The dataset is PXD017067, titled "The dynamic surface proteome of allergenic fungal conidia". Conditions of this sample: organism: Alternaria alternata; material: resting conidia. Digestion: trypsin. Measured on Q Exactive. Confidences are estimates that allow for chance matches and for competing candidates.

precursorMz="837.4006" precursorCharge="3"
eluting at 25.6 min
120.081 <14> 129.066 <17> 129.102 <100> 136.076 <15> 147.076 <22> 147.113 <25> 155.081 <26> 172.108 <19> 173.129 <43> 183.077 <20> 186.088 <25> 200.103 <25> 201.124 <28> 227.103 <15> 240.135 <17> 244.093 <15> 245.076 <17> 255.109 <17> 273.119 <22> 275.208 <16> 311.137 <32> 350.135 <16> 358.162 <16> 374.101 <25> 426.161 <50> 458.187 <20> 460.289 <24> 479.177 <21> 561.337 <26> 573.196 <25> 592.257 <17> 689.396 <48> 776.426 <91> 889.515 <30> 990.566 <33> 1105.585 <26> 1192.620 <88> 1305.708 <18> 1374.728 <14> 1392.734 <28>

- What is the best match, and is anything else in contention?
  QAQDM(ox)ASNAGQSISDTLSGATGQKK
Estimated confidence: 0.99
Other candidates: none found

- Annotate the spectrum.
  y1 147.113 | y2 275.208 | y4 460.289 | y5 561.337 | y7 689.396 | y8 776.426 | y9 889.515 | y10 990.566 | y11 1105.585 | y12 1192.620 | y13 1305.708 | y14 1392.734 | b2 200.103 | y1-H2O 129.102 | y14-H2O 1374.728 | b2-NH3 183.077 | b3-NH3 311.137 | b4-NH3 426.161 | b5-NH3 573.196 | a2 172.108 | internal AG 129.066 | internal SI-CO 173.129 | internal NA 186.088 | internal SI 201.124 | internal QD 244.093 | internal ASN-H2O 255.109 | internal ASN 273.119